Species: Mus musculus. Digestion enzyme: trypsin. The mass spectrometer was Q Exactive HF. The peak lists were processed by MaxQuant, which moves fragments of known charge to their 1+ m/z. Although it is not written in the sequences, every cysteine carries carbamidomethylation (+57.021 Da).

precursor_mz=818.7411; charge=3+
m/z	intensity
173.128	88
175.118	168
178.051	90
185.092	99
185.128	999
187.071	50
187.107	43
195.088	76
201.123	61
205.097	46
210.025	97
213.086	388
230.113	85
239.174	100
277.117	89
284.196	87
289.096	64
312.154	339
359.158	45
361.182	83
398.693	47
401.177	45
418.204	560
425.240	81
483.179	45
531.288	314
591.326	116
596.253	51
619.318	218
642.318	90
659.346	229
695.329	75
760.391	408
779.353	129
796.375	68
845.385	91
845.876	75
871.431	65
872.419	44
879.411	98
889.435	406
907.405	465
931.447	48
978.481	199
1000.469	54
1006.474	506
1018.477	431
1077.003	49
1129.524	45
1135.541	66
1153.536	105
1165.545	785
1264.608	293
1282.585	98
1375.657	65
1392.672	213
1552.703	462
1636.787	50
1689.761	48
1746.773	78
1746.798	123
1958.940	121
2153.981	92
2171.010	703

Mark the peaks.
175.118 -> y1 +R; 361.182 -> y3 +GE; 418.204 -> y4 +G; 531.288 -> y5 +I; 659.346 -> y6 +Q; 760.391 -> y7 +T; 889.435 -> y8 +E; 1018.477 -> y9 +E; 1165.545 -> y10 +F; 1264.608 -> y11 +V; 1392.672 -> y12 +Q; 1552.703 -> y13 +C; 1689.761 -> y14 +H; 845.385 -> y14(2+); 1958.940 -> y17 +VLG; 2171.010 -> y19 +PD; 1135.541 -> y20(2+) +V; 185.128 -> b2 +AL; 284.196 -> b3 +V; 401.177 -> y4-NH3; 642.318 -> y6-NH3; 871.431 -> y8-H2O; 1000.469 -> y9-H2O; 1375.657 -> y12-NH3; 2153.981 -> y19-NH3; 1077.003 -> y19-H2O(2+); 185.092 -> internal PD-CO; 187.071 -> internal GE; 195.088 -> internal GH; 213.086 -> internal PD; 230.113 -> internal TQ; 277.117 -> internal FE; 289.096 -> internal CQ; 312.154 -> internal VPD; 359.158 -> internal ETQ; 425.240 -> internal LVPD; 483.179 -> internal GHCQ; 619.318 -> internal PDVLGH

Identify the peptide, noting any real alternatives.
ALVPDVLGHCQVFEETQIGGER - firm, 99%

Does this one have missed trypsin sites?
None.

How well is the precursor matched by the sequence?
We calculate m/z 818.7409, so the error is +0.2 ppm.

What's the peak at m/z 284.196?
For m/z 284.196, the assignment is b3: the first 3 residues (ALV), charge 1+.

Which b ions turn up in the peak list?
b2 and b3.